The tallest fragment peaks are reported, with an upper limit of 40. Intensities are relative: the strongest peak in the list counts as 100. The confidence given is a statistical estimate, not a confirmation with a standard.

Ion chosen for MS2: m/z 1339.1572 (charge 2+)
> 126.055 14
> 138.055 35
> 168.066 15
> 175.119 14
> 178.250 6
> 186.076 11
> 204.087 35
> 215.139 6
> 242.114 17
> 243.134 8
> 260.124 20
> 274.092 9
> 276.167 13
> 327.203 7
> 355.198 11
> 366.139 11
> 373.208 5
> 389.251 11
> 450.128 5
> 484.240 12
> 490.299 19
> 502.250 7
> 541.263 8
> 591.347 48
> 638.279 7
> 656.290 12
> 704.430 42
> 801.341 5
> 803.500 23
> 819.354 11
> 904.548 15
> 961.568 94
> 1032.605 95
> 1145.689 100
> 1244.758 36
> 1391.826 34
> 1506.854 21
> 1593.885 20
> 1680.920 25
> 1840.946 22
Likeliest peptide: TGTLEGN[+0.9840]YC[+57.0215]SSDFVLAGTVITTITR [85%]; alternatively TGTLEGNYC[+57.0215]SSDFVLAGTVITTITR selected as M+1 [10%]
The extra dalton could be deamidation or an isotope peak.
Mods: deamidation on N7 and carbamidomethylation on C9; Molecular formula: C115H185N29O42S; Precursor error: +1.7 ppm; Intensity explained: 83%; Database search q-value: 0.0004; Source protein: Procollagen C-endopeptidase enhancer 2 (PCOLCE2, Q9UKZ9); Protein positions: 304-328; Precursor neutral mass: 2676.300 Da
Explained peaks (best match): 175.12 y1; 276.17 y2; 389.25 y3; 490.30 y4; 591.35 y5; 704.43 y6; 803.50 y7; 904.55 y8; 961.57 y9; 1032.61 y10; 1145.69 y11; 1244.76 y12; 1391.83 y13; 1506.85 y14; 1593.89 y15; 1680.92 y16; 1840.95 y17; 260.12 b3; 373.21 b4; 502.25 b5; 242.11 b3-18; 355.20 b4-18; 484.24 b5-18; 541.26 b6-18; 656.29 b7-18; 819.35 b8-18; 215.14 int TL; 243.13 int LE; 450.13 int C[+57.0215]SSD

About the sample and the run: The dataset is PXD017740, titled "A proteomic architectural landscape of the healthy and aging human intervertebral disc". Sample from Homo sapiens. Sample details: material: intervertebral disc; extract: 4M guanidine hydrochloride extract, tryptic peptides; fraction: high pH reversed-phase fraction 2. Proteolysis was carried out with trypsin. Mass spectrometer: Orbitrap Fusion Lumos. Fragmentation method: HCD.